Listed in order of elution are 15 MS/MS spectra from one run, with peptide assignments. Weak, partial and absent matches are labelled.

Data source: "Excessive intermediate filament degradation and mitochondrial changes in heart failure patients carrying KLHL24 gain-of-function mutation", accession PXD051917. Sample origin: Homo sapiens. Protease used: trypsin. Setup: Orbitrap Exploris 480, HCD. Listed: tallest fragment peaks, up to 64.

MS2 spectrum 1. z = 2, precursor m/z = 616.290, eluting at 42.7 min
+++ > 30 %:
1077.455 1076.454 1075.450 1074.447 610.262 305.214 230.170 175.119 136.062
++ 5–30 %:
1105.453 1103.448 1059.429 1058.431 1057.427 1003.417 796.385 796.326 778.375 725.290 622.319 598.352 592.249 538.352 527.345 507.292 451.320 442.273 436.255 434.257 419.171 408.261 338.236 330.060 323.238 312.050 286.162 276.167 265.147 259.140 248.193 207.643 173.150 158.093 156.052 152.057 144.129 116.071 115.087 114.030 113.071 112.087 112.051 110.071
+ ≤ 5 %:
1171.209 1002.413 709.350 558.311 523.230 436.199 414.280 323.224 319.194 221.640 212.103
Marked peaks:
175.119  y1
276.167  y2
436.199  y3
523.230  y4
610.262  y5
725.290  y6
796.326  y7
436.255  b1
507.292  b2
622.319  b3
709.350  b4
796.385  b5
158.093  y1-NH3
259.140  y2-NH3
419.171  y3-NH3
592.249  y5-H2O
778.375  b5-H2O
408.261  a1
112.087  R-NH3 immonium
305.214  tag ion
Candidates:
* [TMTpro]-MADSSC[Carbamidomethyl]TR [0.99]
Stretches of unproven order: none

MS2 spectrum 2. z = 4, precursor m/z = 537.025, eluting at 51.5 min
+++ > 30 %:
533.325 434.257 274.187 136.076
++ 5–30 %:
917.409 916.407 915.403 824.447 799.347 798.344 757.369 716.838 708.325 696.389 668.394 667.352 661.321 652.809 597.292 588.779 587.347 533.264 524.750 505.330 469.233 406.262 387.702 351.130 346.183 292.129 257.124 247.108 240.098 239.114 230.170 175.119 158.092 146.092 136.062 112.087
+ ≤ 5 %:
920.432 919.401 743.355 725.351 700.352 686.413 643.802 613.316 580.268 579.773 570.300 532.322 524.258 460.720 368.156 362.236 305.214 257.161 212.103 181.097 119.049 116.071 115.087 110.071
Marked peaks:
175.119  y1
346.183  y3
387.702  y8(2+)
469.233  y9(2+)
533.264  y10(2+)
597.292  y11(2+)
661.321  y12(2+)
725.351  y13(2+)
434.257  b1
533.325  b2
696.389  b3
824.447  b4
158.092  y1-NH3
613.316  y6-NH3
700.352  y7-NH3
757.369  y8-NH3
920.432  y9-NH3
460.720  y9-NH3(2+)
524.258  y10-H2O(2+)
524.750  y10-NH3(2+)
588.779  y11-NH3(2+)
652.809  y12-NH3(2+)
716.838  y13-NH3(2+)
406.262  a1
505.330  a2
668.394  a3
257.124  QQ internal
292.129  YQ internal
112.087  R-NH3 immonium
136.076  Y immonium
305.214  tag ion
Candidates:
* [TMTpro]-EVYQQQQYGSGGR[Methyl]GNR [0.85]
* none of these [0.15]
Stretches of unproven order: G9-R13, G14-N15

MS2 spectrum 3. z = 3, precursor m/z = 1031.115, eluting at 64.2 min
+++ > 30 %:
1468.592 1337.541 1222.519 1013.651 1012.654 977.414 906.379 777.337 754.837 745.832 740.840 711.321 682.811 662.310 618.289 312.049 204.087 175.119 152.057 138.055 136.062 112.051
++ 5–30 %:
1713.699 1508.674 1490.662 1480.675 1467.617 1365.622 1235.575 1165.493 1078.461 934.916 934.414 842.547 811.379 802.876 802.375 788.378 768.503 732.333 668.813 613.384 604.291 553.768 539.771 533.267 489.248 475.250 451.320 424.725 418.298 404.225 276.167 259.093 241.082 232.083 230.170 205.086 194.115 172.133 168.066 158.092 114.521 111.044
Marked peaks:
175.119  y1
276.167  y2
404.225  y3
533.267  y4
662.310  y5
777.337  y6
906.379  y7
977.414  y8
1078.461  y9
1165.493  y10
1222.519  y11
1337.541  y12
1468.592  y13
424.725  b4(2+)
489.248  b5(2+)
553.768  b6(2+)
1235.575  b7
618.289  b7(2+)
682.811  b8(2+)
711.321  b9(2+)
1508.674  b10
754.837  b10(2+)
811.379  b11(2+)
934.414  b13(2+)
158.092  y1-NH3
1490.662  b10-H2O
745.832  b10-H2O(2+)
802.375  b11-H2O(2+)
1480.675  a10
241.082  EE-H2O internal
259.093  EE internal
802.876  b11-H2O(2+)+i
934.916  b13(2+)+i
Candidates:
* [TMTpro]-REEEEEEEGSIMN[Deamidated]GSTAEDEEQTR selected as M+2 [0.90]
Stretches of unproven order: R1-E4

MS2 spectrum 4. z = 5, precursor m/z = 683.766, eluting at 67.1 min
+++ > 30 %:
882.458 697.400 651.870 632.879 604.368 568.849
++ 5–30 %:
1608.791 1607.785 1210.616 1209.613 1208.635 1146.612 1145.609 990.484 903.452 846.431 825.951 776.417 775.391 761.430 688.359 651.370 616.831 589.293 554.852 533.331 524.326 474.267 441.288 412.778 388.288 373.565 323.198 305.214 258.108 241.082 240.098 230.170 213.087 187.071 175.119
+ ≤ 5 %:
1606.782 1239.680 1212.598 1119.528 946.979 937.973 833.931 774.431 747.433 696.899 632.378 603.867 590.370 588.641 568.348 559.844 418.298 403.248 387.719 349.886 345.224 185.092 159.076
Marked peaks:
175.119  y1
345.224  y3
474.267  y4
589.293  y5
688.359  y6
775.391  y7
846.431  y8
903.452  y9
990.484  y10
1119.528  y11
776.417  y12(2+)
833.931  y13(2+)
882.458  y14(2+)
588.641  y14(3+)
946.979  y15(2+)
412.778  b2(2+)
441.288  b3(2+)
533.331  b5(2+)
568.849  b6(2+)
604.368  b7(2+)
632.879  b8(2+)
697.400  b9(2+)
761.430  b10(2+)
825.951  b11(2+)
937.973  y15-H2O(2+)
524.326  b5-H2O(2+)
559.844  b6-H2O(2+)
159.076  SA internal
185.092  PS internal
187.071  GE internal
213.087  PD internal
240.098  EQ-H2O internal
258.108  EQ internal
774.431  EPDK[TMTpro] internal
305.214  tag ion
Candidates:
* [TMTpro]-SK[TMTpro]GPSAAGEQEPDK[TMTpro]ESGASVDEVAR selected as M+1 [0.99]
Stretches of unproven order: S1-K2, P4-S5, V23-A24

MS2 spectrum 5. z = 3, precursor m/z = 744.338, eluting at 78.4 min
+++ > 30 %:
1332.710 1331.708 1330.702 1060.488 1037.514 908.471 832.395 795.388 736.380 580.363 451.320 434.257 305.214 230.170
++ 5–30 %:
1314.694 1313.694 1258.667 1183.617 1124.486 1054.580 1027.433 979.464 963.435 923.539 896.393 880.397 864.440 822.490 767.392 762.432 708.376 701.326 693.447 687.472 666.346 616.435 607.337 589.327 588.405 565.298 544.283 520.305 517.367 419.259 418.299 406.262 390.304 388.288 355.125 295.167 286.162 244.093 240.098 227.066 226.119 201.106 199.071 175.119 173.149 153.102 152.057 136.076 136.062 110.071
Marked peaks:
175.119  y1
226.119  y3(2+)
880.397  y7
1027.433  y8
1124.486  y9
419.259  b1
520.305  b2
607.337  b3
736.380  b4
864.440  b5
979.464  b6
963.435  y8-CH4SO
1060.488  y9-CH4SO
589.327  b3-H2O
305.214  tag ion
Candidates:
* [TMTpro]-NTSEQDQPM[Oxidation]GGWEM[Dioxidation]IR [0.60]
* [TMTpro]-NTSEQDQPM[Oxidation]GGW[Dioxidation]EMIR [0.20]
* [TMTpro]-NTSEQDQPMGGW[Oxidation]EM[Dioxidation]IR [0.10]

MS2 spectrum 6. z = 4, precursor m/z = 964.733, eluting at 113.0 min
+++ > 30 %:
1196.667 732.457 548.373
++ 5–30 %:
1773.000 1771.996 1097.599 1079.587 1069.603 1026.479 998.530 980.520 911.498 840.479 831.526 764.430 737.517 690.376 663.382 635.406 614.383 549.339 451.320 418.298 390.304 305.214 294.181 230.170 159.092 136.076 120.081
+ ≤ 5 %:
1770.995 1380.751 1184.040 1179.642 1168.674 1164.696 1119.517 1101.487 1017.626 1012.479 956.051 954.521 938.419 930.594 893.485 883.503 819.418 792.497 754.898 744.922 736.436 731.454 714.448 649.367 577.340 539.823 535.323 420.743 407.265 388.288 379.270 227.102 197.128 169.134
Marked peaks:
451.320  y1
792.497  y4
938.419  b6
1101.487  b7
120.081  F immonium
136.076  Y immonium
305.214  tag ion
Candidates:
* [TMTpro]-C[Carbamidomethyl]DDSVGYFVEPC[Carbamidomethyl]IVESK[TMTpro]DPQEPIMK[TMTpro] selected as M+1 [0.25]
* [TMTpro]-C[Carbamidomethyl]DDSVGYFVEPC[Carbamidomethyl]IVESK[TMTpro]DPQ[Deamidated]EPIMK[TMTpro] [0.20]
* none of these [0.55]

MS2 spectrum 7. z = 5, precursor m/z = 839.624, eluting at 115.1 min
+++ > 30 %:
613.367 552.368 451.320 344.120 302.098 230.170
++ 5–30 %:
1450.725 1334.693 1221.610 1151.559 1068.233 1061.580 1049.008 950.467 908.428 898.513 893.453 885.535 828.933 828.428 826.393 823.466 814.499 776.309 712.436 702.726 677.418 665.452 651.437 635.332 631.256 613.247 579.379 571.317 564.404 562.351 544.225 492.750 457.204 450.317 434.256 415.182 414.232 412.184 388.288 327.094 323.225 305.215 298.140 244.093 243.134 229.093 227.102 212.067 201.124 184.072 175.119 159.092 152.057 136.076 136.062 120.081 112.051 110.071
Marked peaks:
451.320  y1
552.368  y2
665.452  y3
635.332  b4
908.428  b7
828.428  b10(2+)
950.467  b12(2+)
244.093  AGD internal
298.140  PEA internal
457.204  NVDQ internal
159.092  W immonium
305.215  tag ion
828.933  b10(2+)+i
Candidates:
* [TMTpro]-SAGDGTDWEK[TMTpro]EDQC[Carbamidomethyl]LMPEAWNVDQGVITK[TMTpro] selected as M+2 [0.90]
Stretches of unproven order: S1-D4, G5-D7, W8-K10, E11-D12, Q13-V26

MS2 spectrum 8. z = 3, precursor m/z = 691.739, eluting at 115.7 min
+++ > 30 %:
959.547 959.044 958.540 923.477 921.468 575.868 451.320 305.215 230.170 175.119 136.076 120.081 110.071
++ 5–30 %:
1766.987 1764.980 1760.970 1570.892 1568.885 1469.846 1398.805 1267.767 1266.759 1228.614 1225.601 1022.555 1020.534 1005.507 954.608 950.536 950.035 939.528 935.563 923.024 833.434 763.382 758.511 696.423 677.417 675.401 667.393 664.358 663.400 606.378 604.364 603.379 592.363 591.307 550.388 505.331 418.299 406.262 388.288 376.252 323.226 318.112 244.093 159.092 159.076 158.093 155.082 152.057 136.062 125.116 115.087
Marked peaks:
175.119  y1
954.608  y5
1568.885  y11
406.262  b1
505.331  b2
606.378  b3
677.417  b4
921.468  b6
1020.534  b7
158.093  y1-NH3
136.076  Y immonium
305.215  tag ion
Candidates:
* [TMTpro]-TVTAM[Oxidation]D[Dehydrated]VVYALK[TMTpro]R [0.90]
Stretches of unproven order: M5-D6, Y9-K12

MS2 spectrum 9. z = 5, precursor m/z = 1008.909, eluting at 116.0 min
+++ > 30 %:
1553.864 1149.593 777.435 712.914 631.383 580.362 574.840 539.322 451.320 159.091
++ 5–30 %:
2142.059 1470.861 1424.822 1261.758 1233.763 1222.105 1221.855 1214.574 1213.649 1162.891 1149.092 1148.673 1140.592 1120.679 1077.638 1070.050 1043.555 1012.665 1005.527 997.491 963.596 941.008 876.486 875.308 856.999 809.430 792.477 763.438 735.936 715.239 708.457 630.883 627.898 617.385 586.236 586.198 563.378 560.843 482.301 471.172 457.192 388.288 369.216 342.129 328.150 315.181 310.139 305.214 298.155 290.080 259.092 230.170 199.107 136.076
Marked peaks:
451.320  y1
580.362  y2
1012.665  y3
563.378  y4(2+)
627.898  y5(2+)
1470.861  y7
735.936  y7(2+)
792.477  y8(2+)
856.999  y9(2+)
1043.555  y12(2+)
1149.593  y14(2+)
1140.592  y14-H2O(2+)
310.139  EPT-H2O internal
328.150  EPT internal
342.129  PDE internal
457.192  EPTE internal
471.172  PDEE internal
586.198  PDEED internal
586.236  PTEEE internal
715.239  PDEEDE internal
136.076  Y immonium
159.091  W immonium
305.214  tag ion
Candidates:
* [TMTpro]-EIINAIYEPTEEEC[Carbamidomethyl]EWK[TMTpro]PDEEDEISEELK[TMTpro]EK[TMTpro] [0.90]
Stretches of unproven order: E1-K17, P18-D19, E20-D22, S25-E26

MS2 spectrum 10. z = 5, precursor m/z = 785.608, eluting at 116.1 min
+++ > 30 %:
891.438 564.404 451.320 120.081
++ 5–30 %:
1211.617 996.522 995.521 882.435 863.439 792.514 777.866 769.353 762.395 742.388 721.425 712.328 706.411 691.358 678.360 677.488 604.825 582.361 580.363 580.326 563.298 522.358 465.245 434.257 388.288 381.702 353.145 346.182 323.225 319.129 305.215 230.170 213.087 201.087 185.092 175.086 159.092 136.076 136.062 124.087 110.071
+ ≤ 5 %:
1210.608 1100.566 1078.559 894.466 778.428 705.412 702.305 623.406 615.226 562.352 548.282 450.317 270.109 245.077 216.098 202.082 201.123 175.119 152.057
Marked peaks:
451.320  y1
564.404  y2
677.488  y3
792.514  y4
434.257  b1
563.298  b2
691.358  b3
762.395  b4
891.438  b5
863.439  a5
185.092  PD-CO internal
201.087  AE internal
202.082  NS internal
213.087  PD internal
245.077  ED internal
270.109  PDG internal
615.226  PDGTED internal
136.076  Y immonium
305.215  tag ion
Candidates:
* [TMTpro]-EEQAEPDGTEDADK[TMTpro]SAYLMGLNSADLLK[TMTpro] selected as M+1 [0.90]
Stretches of unproven order: P6-A24

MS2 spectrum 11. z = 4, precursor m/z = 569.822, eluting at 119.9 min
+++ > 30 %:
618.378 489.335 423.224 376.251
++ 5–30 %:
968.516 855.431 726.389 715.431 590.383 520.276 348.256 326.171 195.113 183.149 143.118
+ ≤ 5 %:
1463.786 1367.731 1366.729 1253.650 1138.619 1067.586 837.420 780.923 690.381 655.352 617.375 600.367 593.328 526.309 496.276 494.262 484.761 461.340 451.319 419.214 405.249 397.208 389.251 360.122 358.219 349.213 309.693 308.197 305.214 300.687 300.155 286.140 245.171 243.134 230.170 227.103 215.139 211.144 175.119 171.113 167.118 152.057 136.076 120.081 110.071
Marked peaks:
175.119  y1
389.251  y3
526.309  y4
655.352  y5
726.389  y6
855.431  y7
968.516  y8
484.761  y8(2+)
1067.586  y9
1138.619  y10
1253.650  y11
1366.729  y12
1463.786  y13
780.923  y14(2+)
376.251  b1
489.335  b2
618.378  b3
715.431  b4
837.420  y7-H2O
419.214  y7-H2O(2+)
600.367  b3-H2O
348.256  a1
461.340  a2
590.383  a3
143.118  AV-CO internal
167.118  PP-CO internal
171.113  AV internal
183.149  PL-CO internal
195.113  PP internal
211.144  PL internal
215.139  TL internal
227.103  EP internal
243.134  IE internal
286.140  DAV internal
300.155  LDA internal
308.197  PPL internal
326.171  PLD internal
397.208  PLDA internal
405.249  PPPL internal
423.224  PPLD internal
494.262  PPLDA internal
496.276  PLDAV internal
520.276  PPPLD internal
593.328  PPLDAV internal
110.071  H immonium
305.214  tag ion
1367.731  y12+i
Candidates:
* [TMTpro]-AIEPPPLDAVIEAEHTLR selected as M+1 [0.99]
Stretches of unproven order: T16-L17

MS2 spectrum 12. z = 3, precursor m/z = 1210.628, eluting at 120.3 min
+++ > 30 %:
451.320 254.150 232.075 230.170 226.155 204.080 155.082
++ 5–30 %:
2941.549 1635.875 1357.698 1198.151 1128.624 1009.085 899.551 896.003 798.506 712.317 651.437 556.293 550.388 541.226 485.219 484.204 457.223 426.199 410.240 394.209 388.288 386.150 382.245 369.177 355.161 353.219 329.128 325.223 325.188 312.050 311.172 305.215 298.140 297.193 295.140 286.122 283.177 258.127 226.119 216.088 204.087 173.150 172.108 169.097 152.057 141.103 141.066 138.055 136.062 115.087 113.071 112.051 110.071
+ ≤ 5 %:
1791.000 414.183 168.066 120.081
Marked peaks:
451.320  y1
550.388  y2
651.437  y3
798.506  y4
899.551  y5
1128.624  y7
1357.698  y9
232.075  b2
329.128  b3
386.150  b4
485.219  b5
204.080  a2
457.223  a5
226.119  APG internal
254.150  PGV internal
298.140  PAE internal
325.188  APGV internal
353.219  PGVV internal
355.161  GPAE internal
369.177  PAEA internal
410.240  PGVVG internal
484.204  PAEAD internal
120.081  F immonium
305.215  tag ion
Candidates:
* C[Carbamidomethyl]APGVVGPAEADIDFDIIK[TMTpro]NDNDTFTVK[TMTpro] [0.90]
Stretches of unproven order: C1-A2, V6-K19, N20-D21, N22-D23

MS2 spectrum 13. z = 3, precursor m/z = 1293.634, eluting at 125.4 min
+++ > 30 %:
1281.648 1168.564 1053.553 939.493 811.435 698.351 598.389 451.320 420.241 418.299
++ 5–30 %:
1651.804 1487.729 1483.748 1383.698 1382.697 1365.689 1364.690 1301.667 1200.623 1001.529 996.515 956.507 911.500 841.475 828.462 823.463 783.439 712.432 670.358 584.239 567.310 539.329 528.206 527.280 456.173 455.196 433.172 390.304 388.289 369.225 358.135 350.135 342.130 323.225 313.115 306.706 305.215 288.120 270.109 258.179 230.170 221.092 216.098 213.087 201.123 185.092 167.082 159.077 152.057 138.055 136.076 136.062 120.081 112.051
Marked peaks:
451.320  y1
598.389  y2
712.432  y3
841.475  y4
956.507  y5
527.280  y6(2+)
1200.623  y7
1301.667  y8
1487.729  y10
420.241  b1
567.310  b2
698.351  b3
811.435  b4
939.493  b5
996.515  b6
1168.564  b8
1281.648  b9
1382.697  b10
1483.748  b11
823.463  y4-H2O
1364.690  b10-H2O
670.358  a3
783.439  a4
911.500  a5
159.077  TG internal
185.092  PD-CO internal
201.123  SI internal
213.087  PD internal
216.098  GTG internal
221.092  YG internal
270.109  GET-H2O internal
288.120  GET internal
342.130  PDE internal
350.135  YGE internal
358.135  QGGD internal
456.173  PDEN internal
120.081  F immonium
136.076  Y immonium
305.215  tag ion
1365.689  b10-H2O+i
1383.698  b10+i
Candidates:
* [TMTpro]-DFMIQGGDITTGDGTGGVSIYGETFPDENFK[TMTpro] selected as M+2 [0.99]
Stretches of unproven order: G7-D8, G12-Y21, G22-E23

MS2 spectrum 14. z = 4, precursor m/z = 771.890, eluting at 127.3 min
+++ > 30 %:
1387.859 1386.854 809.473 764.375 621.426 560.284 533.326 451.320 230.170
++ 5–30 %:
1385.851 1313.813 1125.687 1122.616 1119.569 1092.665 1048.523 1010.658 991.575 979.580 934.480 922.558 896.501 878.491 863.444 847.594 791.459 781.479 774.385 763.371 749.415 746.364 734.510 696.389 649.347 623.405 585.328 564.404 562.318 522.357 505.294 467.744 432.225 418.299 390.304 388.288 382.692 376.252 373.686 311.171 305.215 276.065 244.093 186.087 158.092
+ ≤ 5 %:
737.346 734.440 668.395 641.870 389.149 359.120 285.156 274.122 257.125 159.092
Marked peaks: no ion series assigned
Candidates: no reliable match

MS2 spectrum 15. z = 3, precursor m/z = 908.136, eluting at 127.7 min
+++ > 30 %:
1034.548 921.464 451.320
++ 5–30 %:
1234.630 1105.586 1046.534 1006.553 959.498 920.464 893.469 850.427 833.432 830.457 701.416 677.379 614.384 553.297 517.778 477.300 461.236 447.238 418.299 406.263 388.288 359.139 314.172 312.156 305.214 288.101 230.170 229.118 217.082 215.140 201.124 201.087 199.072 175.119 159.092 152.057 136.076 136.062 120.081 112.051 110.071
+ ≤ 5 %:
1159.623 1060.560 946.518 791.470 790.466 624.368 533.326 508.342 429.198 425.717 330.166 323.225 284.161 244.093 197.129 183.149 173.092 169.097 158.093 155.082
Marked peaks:
451.320  y1
614.384  y2
701.416  y3
830.457  y4
959.498  y5
1046.534  y6
1159.623  y7
406.263  b1
477.300  b2
624.368  b3
850.427  b5
921.464  b6
1034.548  b7
1105.586  b8
1234.630  b9
893.469  a6
1006.553  a7
173.092  EA-CO internal
197.129  TL-H2O internal
199.072  DT-H2O internal
201.087  EA internal
201.124  LS internal
215.140  TL internal
217.082  DT internal
229.118  LD internal
312.156  LDT-H2O internal
314.172  EAI internal
330.166  LDT internal
429.198  AELD internal
120.081  F immonium
136.076  Y immonium
305.214  tag ion
Candidates:
* [TMTpro]-TAFD[Dehydrated]EAIAELDTLSEESYK[TMTpro] [0.55]
* [TMTpro]-TAFDE[Dehydrated]AIAELDTLSEESYK[TMTpro] [0.35]